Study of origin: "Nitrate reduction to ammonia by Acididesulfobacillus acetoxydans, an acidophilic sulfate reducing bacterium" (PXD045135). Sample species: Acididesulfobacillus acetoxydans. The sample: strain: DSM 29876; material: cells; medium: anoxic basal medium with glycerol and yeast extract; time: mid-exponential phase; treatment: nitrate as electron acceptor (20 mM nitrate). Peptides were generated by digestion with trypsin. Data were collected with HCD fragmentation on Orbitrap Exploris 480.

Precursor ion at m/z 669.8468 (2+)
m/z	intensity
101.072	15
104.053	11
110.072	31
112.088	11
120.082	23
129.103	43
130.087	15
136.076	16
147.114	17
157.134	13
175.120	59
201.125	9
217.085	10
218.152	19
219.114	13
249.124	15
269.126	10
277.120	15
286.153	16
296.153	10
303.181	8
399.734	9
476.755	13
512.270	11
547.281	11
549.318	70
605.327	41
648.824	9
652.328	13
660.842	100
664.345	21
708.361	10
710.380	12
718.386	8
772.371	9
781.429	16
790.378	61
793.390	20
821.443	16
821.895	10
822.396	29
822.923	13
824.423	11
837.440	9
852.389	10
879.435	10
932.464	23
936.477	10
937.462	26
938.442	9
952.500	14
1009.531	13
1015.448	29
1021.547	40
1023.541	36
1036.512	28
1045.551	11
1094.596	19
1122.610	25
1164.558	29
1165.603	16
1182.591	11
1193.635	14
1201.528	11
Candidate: EFLREDFVQR
Probability: 99%
Molecular formula: C60H91N17O18
Theoretical neutral mass: 1337.6728 Da
Matched intensity: 42%
Cleavages seen: 7 of 9
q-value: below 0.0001
Species: Acididesulfobacillus acetoxydans
Matched peaks: immonium Q = 101.072 | immonium R-NH3 = 112.088 | immonium F = 120.082 | y1 = 175.120 | a2 = 249.124 | b2 = 277.120 | y2-NH3 = 286.153 | y2 = 303.181 | y4 = 549.318 | y9^2+ = 605.327 | parent-H2O^2+ = 660.842 | y5 = 664.345 | b6-H2O = 772.371 | b6 = 790.378 | y6 = 793.390 | y7-NH3 = 932.464 | b8 = 1036.512 | y8-NH3 = 1045.551
Probably mixed in: RPVPEELMAVAK/2 at m/z 670.38, with y1 = 147.114 | y2 = 218.152 | b8 = 952.500 | b9 = 1023.541 | b10 = 1122.610 | b11 = 1193.635